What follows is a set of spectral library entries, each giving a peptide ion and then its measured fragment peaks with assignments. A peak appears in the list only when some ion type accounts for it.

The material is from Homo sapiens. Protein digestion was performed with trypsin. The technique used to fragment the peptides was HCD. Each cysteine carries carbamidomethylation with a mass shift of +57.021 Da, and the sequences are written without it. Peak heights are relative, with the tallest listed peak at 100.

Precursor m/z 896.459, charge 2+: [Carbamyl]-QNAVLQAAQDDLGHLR
101.071 3 imm. Q
110.072 8 imm. H
144.077 8 a1+
158.092 2 y1-NH3+
172.072 39 b1+
175.119 11 y1+
186.087 2 int. NA
242.150 4 int. LQ
269.088 27 b2-NH3+
285.156 12 int. NAV
286.114 55 b2+
288.203 4 y2+
329.157 4 a3+
340.125 23 b3-NH3+
357.151 100 b3+
439.192 3 b4-NH3+
456.220 17 b4+
465.256 2 y4-NH3+
482.282 8 y4+
595.368 21 y5+
693.369 2 y6-NH3+
710.393 9 y6+
825.420 4 y7+
1024.513 9 y9+
1095.548 11 y10+
1336.685 10 y12+
Est. probability: 0.99